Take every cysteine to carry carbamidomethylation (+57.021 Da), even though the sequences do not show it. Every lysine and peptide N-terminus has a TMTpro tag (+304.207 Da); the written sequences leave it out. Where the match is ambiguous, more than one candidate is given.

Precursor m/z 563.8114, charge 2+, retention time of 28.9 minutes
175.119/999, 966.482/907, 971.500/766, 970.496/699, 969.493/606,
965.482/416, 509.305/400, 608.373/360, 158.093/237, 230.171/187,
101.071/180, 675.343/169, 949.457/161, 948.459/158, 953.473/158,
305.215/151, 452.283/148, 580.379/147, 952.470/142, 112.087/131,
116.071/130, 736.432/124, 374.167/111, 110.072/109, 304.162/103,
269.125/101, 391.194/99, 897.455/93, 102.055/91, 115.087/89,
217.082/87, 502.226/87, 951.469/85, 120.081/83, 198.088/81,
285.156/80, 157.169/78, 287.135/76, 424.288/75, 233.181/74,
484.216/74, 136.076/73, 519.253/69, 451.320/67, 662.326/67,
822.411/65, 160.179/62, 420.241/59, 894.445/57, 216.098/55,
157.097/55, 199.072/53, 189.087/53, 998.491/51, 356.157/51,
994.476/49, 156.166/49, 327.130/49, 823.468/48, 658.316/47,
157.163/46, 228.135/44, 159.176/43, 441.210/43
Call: FGVQSER
P(correct): 99%
Could also be: none in contention
Mass error: -1.8 ppm
Matched intensity: 39%
Neutral mass: 1125.608 Da
Order taken from the database: none
Identified fragments: 101.071 is imm. Q, 102.055 is imm. E, 112.087 is imm. R-NH3, 120.081 is imm. F, 158.093 is y1-NH3, 175.119 is y1, 285.156 is internal GVQ, 287.135 is y2-NH3, 304.162 is y2, 305.215 is whole tag, 374.167 is y3-NH3, 391.194 is y3, 424.288 is a1, 452.283 is b1, 502.226 is y4-NH3, 509.305 is b2, 519.253 is y4, 580.379 is a3, 608.373 is b3, 658.316 is y6-NH3, 675.343 is y6, 736.432 is b4, 823.468 is b5

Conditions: Recorded for this sample: organism: Homo sapiens; influenza A virus; strain: A549; material: cells; fraction: F13. Digestion: trypsin. Peptide fragmentation: HCD.